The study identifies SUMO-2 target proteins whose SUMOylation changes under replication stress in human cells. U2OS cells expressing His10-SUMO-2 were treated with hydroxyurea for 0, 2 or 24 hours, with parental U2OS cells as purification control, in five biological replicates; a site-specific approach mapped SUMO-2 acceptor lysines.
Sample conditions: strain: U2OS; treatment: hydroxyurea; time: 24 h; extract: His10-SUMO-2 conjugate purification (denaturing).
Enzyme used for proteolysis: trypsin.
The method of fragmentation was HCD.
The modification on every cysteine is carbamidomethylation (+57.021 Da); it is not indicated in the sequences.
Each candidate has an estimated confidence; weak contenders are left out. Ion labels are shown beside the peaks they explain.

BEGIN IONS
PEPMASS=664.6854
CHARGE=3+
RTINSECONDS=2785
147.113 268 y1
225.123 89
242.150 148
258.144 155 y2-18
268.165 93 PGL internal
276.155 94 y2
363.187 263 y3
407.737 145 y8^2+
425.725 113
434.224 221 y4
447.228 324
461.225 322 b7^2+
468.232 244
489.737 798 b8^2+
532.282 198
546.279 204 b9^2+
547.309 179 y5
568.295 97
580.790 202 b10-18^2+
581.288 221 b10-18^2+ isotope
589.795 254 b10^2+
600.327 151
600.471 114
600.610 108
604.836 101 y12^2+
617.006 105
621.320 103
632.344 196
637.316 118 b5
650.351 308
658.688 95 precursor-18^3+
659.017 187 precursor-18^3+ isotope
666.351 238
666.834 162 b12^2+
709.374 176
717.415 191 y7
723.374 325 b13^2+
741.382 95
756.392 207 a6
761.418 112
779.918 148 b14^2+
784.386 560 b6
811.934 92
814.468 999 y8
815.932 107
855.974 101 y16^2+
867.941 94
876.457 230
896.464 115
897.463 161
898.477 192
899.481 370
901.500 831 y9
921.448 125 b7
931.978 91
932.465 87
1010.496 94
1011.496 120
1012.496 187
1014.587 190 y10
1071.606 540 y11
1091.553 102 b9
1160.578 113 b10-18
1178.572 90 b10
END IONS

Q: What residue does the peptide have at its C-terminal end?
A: Lysine (K)

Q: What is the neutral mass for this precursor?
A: 1991.034 Da, the result of (m/z minus 1.00728) times 3.

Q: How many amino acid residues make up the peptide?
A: Length: 18 residues.

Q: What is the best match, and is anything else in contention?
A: [Carbamyl]-THQRAFHGISPGLLASEK
How sure: 0.99

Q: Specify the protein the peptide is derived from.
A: Zinc finger and BTB domain-containing protein 4 (ZBTB4, Q9P1Z0), residues 382 to 399.

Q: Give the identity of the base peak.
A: The ion y8 accounts for m/z 814.468: the last 8 residues (PGLLASEK), charge 1+.

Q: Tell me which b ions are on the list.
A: b5, b6, b7, b8, b9, b10, b12, b13 and b14.

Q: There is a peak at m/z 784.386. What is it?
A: The peak at m/z 784.386 belongs to b6, i.e. the first 6 residues (THQRAF), charge 1+.